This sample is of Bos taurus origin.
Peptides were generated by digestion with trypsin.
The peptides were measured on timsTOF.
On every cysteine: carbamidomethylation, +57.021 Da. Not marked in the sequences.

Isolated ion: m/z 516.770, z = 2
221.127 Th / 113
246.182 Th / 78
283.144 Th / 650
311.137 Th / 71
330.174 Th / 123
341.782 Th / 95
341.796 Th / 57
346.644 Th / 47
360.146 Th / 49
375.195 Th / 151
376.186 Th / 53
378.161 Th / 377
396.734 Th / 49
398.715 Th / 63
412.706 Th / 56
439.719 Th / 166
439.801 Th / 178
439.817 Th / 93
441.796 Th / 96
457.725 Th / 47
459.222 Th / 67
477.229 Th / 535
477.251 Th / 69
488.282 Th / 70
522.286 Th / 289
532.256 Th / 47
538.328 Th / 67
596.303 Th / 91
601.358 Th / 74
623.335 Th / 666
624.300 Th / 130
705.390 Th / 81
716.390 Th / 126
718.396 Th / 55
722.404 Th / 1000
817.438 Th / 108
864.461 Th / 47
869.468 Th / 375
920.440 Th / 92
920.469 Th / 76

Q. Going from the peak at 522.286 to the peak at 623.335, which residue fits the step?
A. The distance between the peaks is 101.049, which fits the residue mass of threonine (T), 101.048.

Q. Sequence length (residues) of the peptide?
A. 8 residues in total.

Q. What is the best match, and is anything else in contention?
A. YFVTFEVK
Probability: 0.99

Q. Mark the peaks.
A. 246.18 y2+ | 283.14 a2+ | 311.14 b2+ | 376.19 int. FEV | 378.16 int. TFE | 477.23 int. VTFE | 522.29 y4+ | 623.34 y5+ | 722.40 y6+ | 869.47 y7+

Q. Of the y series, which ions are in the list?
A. y2, y4, y5, y6 and y7.

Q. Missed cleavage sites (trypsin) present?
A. No, none.

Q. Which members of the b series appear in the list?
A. b2.